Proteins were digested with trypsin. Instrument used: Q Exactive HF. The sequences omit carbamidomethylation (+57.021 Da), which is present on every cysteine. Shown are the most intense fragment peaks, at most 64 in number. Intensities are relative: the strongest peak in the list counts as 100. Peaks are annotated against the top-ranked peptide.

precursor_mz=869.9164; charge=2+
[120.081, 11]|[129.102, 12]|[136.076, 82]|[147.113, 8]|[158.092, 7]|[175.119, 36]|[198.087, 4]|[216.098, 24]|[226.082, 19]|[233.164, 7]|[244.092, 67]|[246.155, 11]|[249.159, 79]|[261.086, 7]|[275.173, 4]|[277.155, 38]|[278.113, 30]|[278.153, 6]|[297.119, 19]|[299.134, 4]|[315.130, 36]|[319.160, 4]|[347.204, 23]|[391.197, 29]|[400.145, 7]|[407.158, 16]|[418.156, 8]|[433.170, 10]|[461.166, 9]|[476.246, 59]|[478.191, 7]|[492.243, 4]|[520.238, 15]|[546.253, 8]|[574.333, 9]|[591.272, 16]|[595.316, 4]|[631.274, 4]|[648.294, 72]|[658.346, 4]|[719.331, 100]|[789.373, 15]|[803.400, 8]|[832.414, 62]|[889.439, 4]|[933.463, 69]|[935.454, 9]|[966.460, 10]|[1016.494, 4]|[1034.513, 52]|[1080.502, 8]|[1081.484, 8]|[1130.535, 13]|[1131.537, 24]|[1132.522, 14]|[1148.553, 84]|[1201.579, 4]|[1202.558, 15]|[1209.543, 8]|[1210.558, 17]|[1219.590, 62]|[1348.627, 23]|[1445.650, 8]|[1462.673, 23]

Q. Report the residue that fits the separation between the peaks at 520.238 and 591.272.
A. Here the gap is 71.034, a match for alanine (A) with its residue mass of 71.037.

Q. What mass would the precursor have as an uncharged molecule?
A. Taking the proton mass 1.00728 off the m/z and then multiplying by 2 gives 1737.818 Da.

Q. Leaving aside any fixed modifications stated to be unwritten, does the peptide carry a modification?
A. No reportable modification.

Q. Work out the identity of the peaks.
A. y(1) (175.12); y(2) (246.16); y(3) (347.20); y(4) (476.25); y(6) (648.29); y(7) (719.33); y(8) (832.41); y(9) (933.46); y(10) (1034.51); y(12) (1219.59); y(13) (1348.63); y(14) (1462.67); b(2) (277.16); b(3) (391.20); b(4) (520.24); b(5) (591.27); b(11) (1148.55); y(1)-NH3 (158.09); y(10)-H2O (1016.49); y(12)-H2O (1201.58); y(12)-NH3 (1202.56); y(14)-NH3 (1445.65); b(11)-NH3 (1131.54); a(2) (249.16); a(4) (492.24); int(NT-H2O) (198.09); int(NT) (216.10); int(NE-H2O) (226.08); int(NE) (244.09); int(YN) (278.11); int(NEA-H2O) (297.12); int(NEA) (315.13); int(YNE) (407.16); int(YNEA) (478.19); Y immonium (136.08)

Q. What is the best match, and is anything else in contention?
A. LYNEANTTLAGDETAR, very high

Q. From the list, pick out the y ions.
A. y1, y2, y3, y4, y6, y7, y8, y9, y10, y12, y13 and y14.

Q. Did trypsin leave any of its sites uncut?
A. Missed sites: 0.

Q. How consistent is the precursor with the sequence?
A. Taking 869.9158 as the calculated m/z, the error equals +0.7 ppm.